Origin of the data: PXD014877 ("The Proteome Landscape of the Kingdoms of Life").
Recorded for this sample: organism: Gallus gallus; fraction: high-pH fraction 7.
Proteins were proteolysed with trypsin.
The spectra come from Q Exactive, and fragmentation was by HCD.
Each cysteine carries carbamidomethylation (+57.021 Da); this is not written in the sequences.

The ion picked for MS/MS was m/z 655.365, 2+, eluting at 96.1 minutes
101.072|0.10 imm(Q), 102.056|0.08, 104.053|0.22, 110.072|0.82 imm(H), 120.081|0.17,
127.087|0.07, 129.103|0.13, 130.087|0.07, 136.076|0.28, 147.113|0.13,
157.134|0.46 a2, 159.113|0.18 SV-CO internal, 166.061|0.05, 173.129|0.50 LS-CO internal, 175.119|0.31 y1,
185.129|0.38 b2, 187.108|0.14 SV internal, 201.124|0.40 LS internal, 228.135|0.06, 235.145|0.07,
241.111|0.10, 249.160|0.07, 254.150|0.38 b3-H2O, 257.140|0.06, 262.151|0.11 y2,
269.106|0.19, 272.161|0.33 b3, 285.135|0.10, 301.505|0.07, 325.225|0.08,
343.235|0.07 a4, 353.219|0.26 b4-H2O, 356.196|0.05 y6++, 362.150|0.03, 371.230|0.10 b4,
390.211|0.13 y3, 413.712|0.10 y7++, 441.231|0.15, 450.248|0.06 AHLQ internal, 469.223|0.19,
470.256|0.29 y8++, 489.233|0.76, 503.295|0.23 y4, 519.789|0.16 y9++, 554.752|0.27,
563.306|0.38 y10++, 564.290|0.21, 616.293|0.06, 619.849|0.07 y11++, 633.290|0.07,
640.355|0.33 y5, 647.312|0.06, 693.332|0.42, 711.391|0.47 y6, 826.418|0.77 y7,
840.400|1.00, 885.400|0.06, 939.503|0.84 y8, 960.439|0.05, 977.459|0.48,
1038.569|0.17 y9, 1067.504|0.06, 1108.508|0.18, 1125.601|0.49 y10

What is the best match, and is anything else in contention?
ALSVLDAHLQSR (firm)

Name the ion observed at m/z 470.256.
The ion y8++ accounts for m/z 470.256: the last 8 residues (LDAHLQSR), charge 2+.

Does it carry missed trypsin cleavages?
There are none.